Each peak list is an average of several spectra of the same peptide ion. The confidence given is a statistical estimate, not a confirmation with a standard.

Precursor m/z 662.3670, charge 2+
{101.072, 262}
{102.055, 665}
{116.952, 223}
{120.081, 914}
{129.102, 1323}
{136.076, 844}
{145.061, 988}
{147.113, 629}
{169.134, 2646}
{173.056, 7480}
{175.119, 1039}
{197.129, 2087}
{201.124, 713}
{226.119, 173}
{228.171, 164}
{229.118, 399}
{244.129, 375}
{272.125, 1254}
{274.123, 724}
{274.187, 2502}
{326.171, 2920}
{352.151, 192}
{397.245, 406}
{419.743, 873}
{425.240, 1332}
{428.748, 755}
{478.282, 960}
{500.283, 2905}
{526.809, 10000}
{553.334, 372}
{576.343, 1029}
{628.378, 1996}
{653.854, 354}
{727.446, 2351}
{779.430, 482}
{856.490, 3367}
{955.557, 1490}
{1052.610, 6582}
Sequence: (+43.01)-EVPVEVKPEVR
Confidence: secure, 99%
Elemental formula: C58H98N16O19
Calculated mass: 1322.7194 Da
Ion assignments: y1 +R (175.119) | y2 +V (274.187) | y4 +PE (500.283) | y5 +K (628.378) | y6 +V (727.446) | y7 +E (856.490) | y7(2+) (428.748) | y8 +V (955.557) | y8(2+) (478.282) | y9 +P (1052.610) | y9(2+) (526.809) | y10(2+) +V (576.343) | b1 +(+43.01)-E (173.056) | b2 +V (272.125) | y7-18(2+) (419.743) | a1 (145.061) | a2 (244.129) | precursor-17(2+) (653.854) | VP-28 internal (169.134) | VP internal (197.129) | VE-28 internal (201.124) | VK internal (228.171) | VE internal (229.118) | PVE internal (326.171) | VPVE internal (425.240) | PVEVK internal (553.334) | E immonium (102.055)

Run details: The biological source of the sample is Escherichia coli. For these spectra the fragmentation method was HCD.